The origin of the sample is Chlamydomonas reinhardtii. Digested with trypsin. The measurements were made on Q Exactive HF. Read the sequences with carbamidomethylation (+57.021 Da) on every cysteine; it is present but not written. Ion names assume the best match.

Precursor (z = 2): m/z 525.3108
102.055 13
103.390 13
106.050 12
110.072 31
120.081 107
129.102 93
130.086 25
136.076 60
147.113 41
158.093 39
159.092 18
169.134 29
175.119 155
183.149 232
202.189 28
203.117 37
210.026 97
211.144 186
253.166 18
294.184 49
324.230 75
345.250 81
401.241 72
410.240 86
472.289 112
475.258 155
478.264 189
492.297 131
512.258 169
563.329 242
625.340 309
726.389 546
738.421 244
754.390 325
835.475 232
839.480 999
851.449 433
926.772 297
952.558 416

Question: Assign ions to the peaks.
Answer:
839.48 y7
726.39 y6
952.56 y8
563.33 y5
183.15 a2
211.14 b2
175.12 y1
475.26 y4-NH3
492.30 y4
120.08 imm F
324.23 b3
136.08 imm Y
158.09 y1-NH3

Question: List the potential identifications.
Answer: PLIYAFVAR
Chance of being right: 99%
Lower-ranked matches: none in contention